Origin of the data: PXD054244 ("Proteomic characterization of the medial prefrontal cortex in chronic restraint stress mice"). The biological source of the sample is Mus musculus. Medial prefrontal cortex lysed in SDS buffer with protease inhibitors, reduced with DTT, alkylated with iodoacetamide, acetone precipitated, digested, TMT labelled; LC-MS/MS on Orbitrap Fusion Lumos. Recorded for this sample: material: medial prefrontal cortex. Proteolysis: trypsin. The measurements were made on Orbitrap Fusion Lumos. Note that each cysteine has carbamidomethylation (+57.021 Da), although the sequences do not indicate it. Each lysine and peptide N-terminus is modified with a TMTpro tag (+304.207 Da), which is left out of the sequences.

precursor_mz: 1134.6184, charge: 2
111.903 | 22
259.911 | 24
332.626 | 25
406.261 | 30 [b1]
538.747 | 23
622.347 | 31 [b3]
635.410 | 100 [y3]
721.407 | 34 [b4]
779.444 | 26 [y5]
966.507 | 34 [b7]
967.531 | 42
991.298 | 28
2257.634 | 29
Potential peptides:
1) TESVTSGPLSPEGSPSK - highly likely
Mods: only the fixed ones
Precursor mass error: +3.5 ppm
Share of listed intensity explained: 57%
Cleavages seen: 6 of 16
Protein match: Beta-adducin (Add2, Q9QYB8)
Observed mass: 2267.222 Da
Order not fixed by the main ion series: E2-S3, T5-G7, P8-E12, G13-S14, P15-K17